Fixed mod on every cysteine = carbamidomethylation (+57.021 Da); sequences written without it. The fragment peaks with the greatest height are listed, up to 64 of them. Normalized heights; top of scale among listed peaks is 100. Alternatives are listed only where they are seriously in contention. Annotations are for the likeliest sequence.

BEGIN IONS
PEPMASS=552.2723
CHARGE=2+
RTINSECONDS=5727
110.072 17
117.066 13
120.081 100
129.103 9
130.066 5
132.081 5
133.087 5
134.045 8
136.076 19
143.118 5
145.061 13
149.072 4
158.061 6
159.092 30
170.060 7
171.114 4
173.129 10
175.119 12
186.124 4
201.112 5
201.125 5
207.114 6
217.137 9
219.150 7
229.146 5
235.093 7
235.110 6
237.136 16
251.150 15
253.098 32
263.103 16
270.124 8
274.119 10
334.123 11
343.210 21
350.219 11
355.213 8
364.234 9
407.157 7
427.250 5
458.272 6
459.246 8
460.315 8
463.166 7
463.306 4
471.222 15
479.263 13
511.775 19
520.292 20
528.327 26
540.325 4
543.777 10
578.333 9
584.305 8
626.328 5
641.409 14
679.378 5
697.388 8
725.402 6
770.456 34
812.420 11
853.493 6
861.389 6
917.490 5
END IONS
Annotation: 120.081 is imm F | 110.072 is imm H | 471.222 is y4 | 117.066 is a2 | 145.061 is b2 | 479.263 is internal DIIH | 812.420 is y7 | 350.219 is internal IHV | 274.119 is b3-H2O | 364.234 is internal IIH | 584.305 is y5 | 134.045 is y1 | 697.388 is y6 | 407.157 is b4 | 235.093 is y2 | 679.378 is y6-H2O | 463.306 is internal IIHV
Candidate: GSFDIIHVTD
Probability correct: 99%
PTMs: none
Mass error: +0.5 ppm
Bond coverage: 7 of 9
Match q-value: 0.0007
Organism: Marchantia polymorpha

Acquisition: The material is from Marchantia polymorpha. Proteolytic enzyme: trypsin. Fragmentation was carried out by HCD, with Q Exactive as the instrument.